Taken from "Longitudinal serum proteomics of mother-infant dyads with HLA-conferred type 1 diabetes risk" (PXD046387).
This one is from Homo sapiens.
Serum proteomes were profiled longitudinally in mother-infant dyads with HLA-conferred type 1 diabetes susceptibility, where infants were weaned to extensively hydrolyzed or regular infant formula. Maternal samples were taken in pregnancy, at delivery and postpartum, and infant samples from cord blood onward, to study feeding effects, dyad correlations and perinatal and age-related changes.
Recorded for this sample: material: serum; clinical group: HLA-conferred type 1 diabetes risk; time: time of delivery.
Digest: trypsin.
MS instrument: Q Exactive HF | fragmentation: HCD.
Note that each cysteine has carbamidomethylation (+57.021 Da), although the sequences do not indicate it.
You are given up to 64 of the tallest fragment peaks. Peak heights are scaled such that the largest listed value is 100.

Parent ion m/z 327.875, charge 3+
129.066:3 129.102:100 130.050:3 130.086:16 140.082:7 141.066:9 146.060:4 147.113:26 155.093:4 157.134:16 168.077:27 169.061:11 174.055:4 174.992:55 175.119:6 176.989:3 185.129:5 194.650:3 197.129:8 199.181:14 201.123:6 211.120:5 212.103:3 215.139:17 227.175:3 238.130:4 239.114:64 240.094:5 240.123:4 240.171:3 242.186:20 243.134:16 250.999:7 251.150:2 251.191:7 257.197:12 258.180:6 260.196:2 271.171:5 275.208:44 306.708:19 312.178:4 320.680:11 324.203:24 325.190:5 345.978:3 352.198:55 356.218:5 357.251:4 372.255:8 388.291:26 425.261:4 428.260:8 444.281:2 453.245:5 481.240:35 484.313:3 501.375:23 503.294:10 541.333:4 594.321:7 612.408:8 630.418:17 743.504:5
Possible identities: no peptide assigned
Precursor neutral mass: 980.603 Da